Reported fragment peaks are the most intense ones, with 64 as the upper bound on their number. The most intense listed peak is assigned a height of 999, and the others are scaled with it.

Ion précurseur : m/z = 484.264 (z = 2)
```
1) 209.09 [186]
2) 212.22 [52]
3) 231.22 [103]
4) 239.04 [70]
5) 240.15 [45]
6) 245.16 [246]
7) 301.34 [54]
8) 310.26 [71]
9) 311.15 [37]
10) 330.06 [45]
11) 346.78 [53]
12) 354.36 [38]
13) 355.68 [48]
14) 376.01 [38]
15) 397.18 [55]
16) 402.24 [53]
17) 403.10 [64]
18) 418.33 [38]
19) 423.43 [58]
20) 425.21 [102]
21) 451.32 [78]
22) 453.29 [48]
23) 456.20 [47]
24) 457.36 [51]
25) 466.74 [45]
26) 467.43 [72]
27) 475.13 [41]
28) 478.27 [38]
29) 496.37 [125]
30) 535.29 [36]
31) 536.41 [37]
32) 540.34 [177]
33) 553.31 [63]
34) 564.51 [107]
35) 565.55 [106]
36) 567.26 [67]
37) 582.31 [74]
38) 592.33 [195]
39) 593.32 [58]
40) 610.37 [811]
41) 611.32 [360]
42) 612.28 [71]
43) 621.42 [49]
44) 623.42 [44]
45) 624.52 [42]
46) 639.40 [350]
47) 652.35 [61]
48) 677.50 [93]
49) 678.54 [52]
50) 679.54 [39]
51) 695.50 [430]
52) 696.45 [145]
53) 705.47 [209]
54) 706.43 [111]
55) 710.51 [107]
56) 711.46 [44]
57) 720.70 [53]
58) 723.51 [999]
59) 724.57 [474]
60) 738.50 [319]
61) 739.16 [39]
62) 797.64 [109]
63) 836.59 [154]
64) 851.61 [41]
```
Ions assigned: 209.09: b2, 245.16: y2, 310.26: b3, 425.21: b4, 478.27: b5-H2O, 496.37: b5, 535.29: b6-H2O, 553.31: b6, 592.33: b7-H2O, 593.32: b7-H2O M+1, 610.37: b7, 611.32: b7 M+1, 705.47: b8-H2O, 706.43: b8-H2O M+1, 723.51: b8, 724.57: b8 M+1, 836.59: b9
Suggested sequence: AHTDAGGIIL, good, 85%; or AHTDAGGLIL, speculative, 15%
Mods: none | Chemical formula: C42H70N12O14 | Cleavages seen: 8 of 9 | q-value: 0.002 | Precursor neutral mass: 966.513 Da | Specificity: one end was not made by the enzyme | Order taken from the database: A1-H2

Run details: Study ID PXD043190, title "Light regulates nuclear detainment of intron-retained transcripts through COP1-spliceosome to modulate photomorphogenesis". Species: Arabidopsis thaliana. The sample: genotype: DCS4 overexpression (Flag tag); treatment: immunoprecipitation bait DCS4 (Flag tag). Protease used: trypsin. Precursors were fragmented using HCD; instrument: Orbitrap Fusion. Fragments were measured at unit resolution, so match them within 0.5 m/z.